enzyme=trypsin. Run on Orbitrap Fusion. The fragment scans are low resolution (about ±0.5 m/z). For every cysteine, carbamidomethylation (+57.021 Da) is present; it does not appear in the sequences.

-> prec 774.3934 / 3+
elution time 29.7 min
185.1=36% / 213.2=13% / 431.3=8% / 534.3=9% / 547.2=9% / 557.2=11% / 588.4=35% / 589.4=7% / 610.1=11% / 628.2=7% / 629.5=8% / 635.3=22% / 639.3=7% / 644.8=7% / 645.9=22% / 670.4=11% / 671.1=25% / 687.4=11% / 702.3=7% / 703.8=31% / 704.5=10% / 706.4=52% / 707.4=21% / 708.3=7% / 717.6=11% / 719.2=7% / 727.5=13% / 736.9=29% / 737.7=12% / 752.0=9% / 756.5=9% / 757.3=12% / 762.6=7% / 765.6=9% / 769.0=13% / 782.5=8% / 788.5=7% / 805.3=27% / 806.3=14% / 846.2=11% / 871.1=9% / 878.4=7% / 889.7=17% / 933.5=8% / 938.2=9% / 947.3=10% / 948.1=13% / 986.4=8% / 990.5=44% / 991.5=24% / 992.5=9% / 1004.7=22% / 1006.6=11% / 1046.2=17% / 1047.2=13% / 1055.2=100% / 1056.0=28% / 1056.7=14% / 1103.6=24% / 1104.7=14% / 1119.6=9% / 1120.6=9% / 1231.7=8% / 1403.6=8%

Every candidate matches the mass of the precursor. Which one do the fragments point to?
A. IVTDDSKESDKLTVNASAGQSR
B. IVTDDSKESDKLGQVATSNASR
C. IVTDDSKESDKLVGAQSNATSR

B, i.e. IVTDDSKESDKLGQVATSNASR. In terms of matched b and y ions, the counts are 13 for A, 17 for B and 13 for C.

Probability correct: 99%
Annotated peaks:
ion	m/z
a2+	185.1
b2+	213.2
y5+	534.3
b11++	610.1
y6+	635.3
y19+++	670.4
b20+++	687.4
y20+++	703.8
y7+	706.4
y7+ 13C	707.4
y14++	717.6
y21+++	736.9
y8-NH3+	788.5
y8+	805.3
y8+ 13C	806.3
y16++	846.2
y17++	889.7
y9+	933.5
b18++ or y18-H2O++	938.2
y18++	947.3
y10+	990.5
y10+ 13C	991.5
y19++	1004.7
y20-H2O++	1046.2
y20++	1055.2
y11+	1103.6
y12+	1231.7